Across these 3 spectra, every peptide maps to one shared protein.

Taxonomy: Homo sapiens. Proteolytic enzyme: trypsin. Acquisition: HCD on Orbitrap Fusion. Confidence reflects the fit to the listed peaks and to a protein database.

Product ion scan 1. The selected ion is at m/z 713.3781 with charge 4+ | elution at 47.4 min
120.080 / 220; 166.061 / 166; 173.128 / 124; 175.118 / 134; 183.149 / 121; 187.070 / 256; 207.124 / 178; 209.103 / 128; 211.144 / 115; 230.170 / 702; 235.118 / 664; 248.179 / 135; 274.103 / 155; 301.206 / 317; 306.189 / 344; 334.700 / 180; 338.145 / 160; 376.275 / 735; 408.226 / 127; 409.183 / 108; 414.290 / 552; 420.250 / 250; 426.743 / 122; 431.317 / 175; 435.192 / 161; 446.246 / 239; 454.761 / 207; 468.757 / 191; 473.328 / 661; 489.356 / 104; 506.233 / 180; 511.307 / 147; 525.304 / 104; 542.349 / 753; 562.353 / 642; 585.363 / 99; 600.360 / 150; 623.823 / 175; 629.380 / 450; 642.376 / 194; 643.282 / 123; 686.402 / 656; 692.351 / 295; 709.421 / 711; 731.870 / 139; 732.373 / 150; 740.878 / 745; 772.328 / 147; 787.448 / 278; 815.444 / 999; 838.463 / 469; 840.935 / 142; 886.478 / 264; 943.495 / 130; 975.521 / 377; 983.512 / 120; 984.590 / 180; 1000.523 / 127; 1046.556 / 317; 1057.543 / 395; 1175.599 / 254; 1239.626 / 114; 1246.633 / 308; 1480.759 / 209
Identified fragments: [(376.275, "y1 +K(tmt)"), (562.353, "y2 +W"), (709.421, "y3 +F"), (838.463, "y4 +E"), (975.521, "y5 +H"), (1046.556, "y6 +A"), (1175.599, "y7 +E"), (1246.633, "y8 +A"), (623.823, "y8^2"), (692.351, "y9^2 +H"), (1480.759, "y10 +P"), (740.878, "y10^2"), (840.935, "y12^2 +SL"), (301.206, "b1 +(tmt)-A"), (414.290, "b2 +L"), (542.349, "b3 +Q"), (629.380, "b4 +S"), (686.402, "b5 +G"), (815.444, "b6 +E"), (886.478, "b7 +A"), (943.495, "b8 +G"), (1000.523, "b9 +G"), (1057.543, "b10 +G"), (731.870, "y10-H2O^2"), (787.448, "a6"), (183.149, "internal LP-CO"), (187.070, "internal GE"), (207.124, "internal PH-CO"), (209.103, "internal HA"), (211.144, "internal LP"), (235.118, "internal PH"), (274.103, "internal SGE"), (338.145, "internal HAE"), (409.183, "internal HAEA"), (506.233, "internal PHAEA"), (120.080, "imm F"), (230.170, "cleaved tag"), (732.373, "y10-H2O^2 iso1")]
Peptide: (tmt)-ALQSGEAGGGLSLPHAEAHEFWK(tmt), probability 0.99

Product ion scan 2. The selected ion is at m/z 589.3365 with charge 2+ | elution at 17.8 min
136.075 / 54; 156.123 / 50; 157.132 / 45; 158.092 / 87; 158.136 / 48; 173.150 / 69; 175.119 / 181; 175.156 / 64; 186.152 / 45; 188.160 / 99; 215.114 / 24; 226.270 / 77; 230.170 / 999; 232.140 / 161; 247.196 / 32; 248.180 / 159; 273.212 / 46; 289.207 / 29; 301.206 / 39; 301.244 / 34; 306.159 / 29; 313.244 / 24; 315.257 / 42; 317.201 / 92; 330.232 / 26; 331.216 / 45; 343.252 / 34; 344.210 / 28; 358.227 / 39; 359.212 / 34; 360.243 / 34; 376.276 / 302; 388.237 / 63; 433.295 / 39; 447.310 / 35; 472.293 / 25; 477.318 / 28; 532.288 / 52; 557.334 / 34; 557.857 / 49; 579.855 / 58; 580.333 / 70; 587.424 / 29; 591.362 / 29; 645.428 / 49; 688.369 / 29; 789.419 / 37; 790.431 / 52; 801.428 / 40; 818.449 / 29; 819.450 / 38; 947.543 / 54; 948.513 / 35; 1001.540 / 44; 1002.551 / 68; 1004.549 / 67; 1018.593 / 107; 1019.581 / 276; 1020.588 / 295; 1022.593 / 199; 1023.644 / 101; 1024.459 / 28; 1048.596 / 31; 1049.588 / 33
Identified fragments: [(175.119, "y1 +R"), (232.140, "y2 +G"), (317.201, "b1 +(tmt)-S"), (388.237, "b2 +A"), (790.431, "b6"), (158.092, "y1-NH3"), (215.114, "y2-NH3"), (289.207, "a1"), (360.243, "a2"), (557.334, "precursor-CH4SO^2"), (580.333, "precursor-H2O^2"), (230.170, "cleaved tag")]
Peptide: (tmt)-SAVVM(ox)GRGR, probability 0.98

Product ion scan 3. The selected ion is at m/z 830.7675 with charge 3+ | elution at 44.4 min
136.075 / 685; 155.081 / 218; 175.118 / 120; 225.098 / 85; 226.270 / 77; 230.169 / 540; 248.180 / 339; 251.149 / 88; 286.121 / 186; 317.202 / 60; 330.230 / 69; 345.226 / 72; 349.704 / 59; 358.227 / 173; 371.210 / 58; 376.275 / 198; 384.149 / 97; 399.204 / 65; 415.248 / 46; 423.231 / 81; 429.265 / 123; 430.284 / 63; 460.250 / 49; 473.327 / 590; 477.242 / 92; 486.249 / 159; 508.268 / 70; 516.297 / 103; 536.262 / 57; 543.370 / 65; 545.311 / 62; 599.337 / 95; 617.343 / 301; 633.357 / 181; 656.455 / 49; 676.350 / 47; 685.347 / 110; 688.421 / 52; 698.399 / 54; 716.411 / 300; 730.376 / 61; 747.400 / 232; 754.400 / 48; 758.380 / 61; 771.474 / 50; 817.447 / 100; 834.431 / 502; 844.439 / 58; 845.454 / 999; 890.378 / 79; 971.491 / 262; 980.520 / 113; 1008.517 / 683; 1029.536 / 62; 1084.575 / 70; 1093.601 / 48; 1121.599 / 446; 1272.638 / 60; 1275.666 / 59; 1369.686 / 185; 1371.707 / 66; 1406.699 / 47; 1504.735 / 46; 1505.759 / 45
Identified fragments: [(376.275, "y1 +K(tmt)"), (473.327, "y2 +P"), (633.357, "y3 +C(cam)"), (747.400, "y4 +N"), (834.431, "y5 +S"), (971.491, "y6 +H"), (486.249, "y6^2"), (1084.575, "y7 +L"), (1272.638, "y9 +GM"), (1369.686, "y10 +P"), (685.347, "y10^2"), (358.227, "b1 +(tmt)-Q"), (429.265, "b2 +A"), (516.297, "b3 +S"), (617.343, "b4 +T"), (716.411, "b5 +V"), (845.454, "b6 +E"), (1008.517, "b7 +Y"), (1121.599, "b8 +L"), (1275.666, "b10 +PG"), (730.376, "y4-NH3"), (477.242, "y6-H2O^2"), (599.337, "b4-H2O"), (698.399, "b5-H2O"), (330.230, "a1"), (688.421, "a5"), (980.520, "a7"), (1093.601, "a8"), (155.081, "internal PG"), (225.098, "internal HS"), (251.149, "internal LH"), (286.121, "internal PGM"), (399.204, "internal LPGM"), (536.262, "internal PGMLH"), (136.075, "imm Y"), (230.169, "cleaved tag")]
Peptide: (tmt)-QASTVEYLPGMLHSNC(cam)PK(tmt), probability 0.99

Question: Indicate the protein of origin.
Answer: Nonsense-mediated mRNA decay factor SMG8 (SMG8, Q8ND04).

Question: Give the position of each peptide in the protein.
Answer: ALQSGEAGGGLSLPHAEAHEFWK (168-190), QASTVEYLPGMLHSNCPK (740-757), SAVVMGRGR (829-837).

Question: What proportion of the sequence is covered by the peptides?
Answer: The covered part amounts to 50 of 991 residues (5%).